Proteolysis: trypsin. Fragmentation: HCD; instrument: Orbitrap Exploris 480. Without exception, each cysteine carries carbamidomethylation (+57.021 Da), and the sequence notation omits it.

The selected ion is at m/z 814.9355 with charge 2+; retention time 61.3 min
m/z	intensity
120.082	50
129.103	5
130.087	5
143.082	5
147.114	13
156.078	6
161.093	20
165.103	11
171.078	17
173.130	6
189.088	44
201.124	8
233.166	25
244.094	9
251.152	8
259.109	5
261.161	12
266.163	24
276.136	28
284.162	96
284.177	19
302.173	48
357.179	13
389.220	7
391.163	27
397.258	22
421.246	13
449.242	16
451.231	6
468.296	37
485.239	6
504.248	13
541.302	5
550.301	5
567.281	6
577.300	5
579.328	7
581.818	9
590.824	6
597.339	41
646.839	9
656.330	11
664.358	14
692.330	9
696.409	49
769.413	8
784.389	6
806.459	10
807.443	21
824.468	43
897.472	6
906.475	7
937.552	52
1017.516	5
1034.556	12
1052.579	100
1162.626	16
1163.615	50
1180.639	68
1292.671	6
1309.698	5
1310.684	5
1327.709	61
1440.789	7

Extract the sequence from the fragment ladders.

The 2+ precursor at m/z 814.9355 corresponds to a neutral mass of 1627.856 Da.

y series, C-terminal end first, starting from the mass of water plus a proton (19.018):
y1 147.114: +128.096 = K
y2 284.177: +137.063 = H
y3 397.258: +113.081 = L/I
y4 468.296: +71.038 = A
y5 597.339: +129.043 = E
y6 696.409: +99.070 = V
y7 824.468: +128.059 = Q
y8 937.552: +113.084 = L/I
y9 1052.579: +115.027 = D
y10 1180.639: +128.060 = Q
y11 1327.709: +147.070 = F
y12 1440.789: +113.080 = L/I
Between the last y ion and the whole peptide (MH+): 188.07 = a gap that could be G + M, or S + T

b ladder (N-terminus first), start = proton (1.007):
b2 189.088: +188.081 = a gap that could be G + M, or S + T
b3 302.173: +113.085 = L/I
b4 449.242: +147.069 = F
b5 577.300: +128.058 = Q
b6 692.330: +115.030 = D

From these steps alone: [188.081 Da]LFQDLQVEALHK. Mass does not tell L from I, so L stands for either.

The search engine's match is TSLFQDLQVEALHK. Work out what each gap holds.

TS weighs 188.080, for the gap of 188.081.
Total: 1627.857 Da calculated, 1627.856 Da from the precursor.

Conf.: almost certain
Peaks accounted for:
- 120.082: Imm-F
- 129.103: y1-H2O
- 130.087: y1-NH3
- 147.114: y1
- 161.093: a2
- 171.078: b2-H2O
- 173.130: int. SL-CO
- 189.088: b2
- 201.124: int. SL
- 233.166: int. LF-CO
- 244.094: int. QD
- 251.152: int. LH
- 261.161: int. LF
- 266.163: y2-H2O
- 276.136: int. FQ
- 284.162: b3-H2O
- 284.177: y2
- 302.173: b3
- 357.179: int. QDL
- 389.220: int. LFQ
- 391.163: int. FQD
- 397.258: y3
- 421.246: a4
- 449.242: b4
- 451.231: int. EALH
- 468.296: y4
- 485.239: int. QDLQ
- 504.248: int. LFQD
- 577.300: b5
- 579.328: y5-H2O
- 581.818: y10-H2O 2+
- 590.824: y10 2+
- 597.339: y5
- 664.358: y11 2+
- 692.330: b6
- 696.409: y6
- 806.459: y7-H2O
- 807.443: y7-NH3
- 824.468: y7
- 937.552: y8
- 1052.579: y9
- 1162.626: y10-H2O
- 1163.615: y10-NH3
- 1180.639: y10
- 1309.698: y11-H2O
- 1310.684: y11-NH3
- 1327.709: y11
- 1440.789: y12